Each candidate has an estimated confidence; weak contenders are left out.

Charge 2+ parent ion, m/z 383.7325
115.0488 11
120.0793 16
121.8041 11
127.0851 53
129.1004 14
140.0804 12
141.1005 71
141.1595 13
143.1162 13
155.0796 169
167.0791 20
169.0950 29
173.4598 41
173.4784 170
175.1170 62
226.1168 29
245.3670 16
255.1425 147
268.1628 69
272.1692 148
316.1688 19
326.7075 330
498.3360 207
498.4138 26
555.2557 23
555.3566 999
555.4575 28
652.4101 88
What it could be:
1. NPGIIPR (prob. 50%)
2. NPGLIPR (prob. 50%)
The sequence fits with Ile and with Leu.
Precursor neutral mass: 765.450 Da
Peak assignments, assuming the first: 127.0851 is internal-PG-28, 155.0796 is internal-PG, 175.1170 is y1, 255.1425 is y2-17, 268.1628 is internal-PGI, 272.1692 is y2, 326.7075 is y6^2, 498.3360 is y4, 555.3566 is y5, 652.4101 is y6

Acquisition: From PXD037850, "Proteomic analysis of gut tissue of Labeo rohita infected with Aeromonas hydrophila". Sample species: Labeo rohita. Recorded for this sample: material: intestine tissue; treatment: vehicle (PBS injection); time: 48 hours post infection. The protease used was trypsin. Precursors were fragmented using HCD; instrument: Orbitrap Fusion.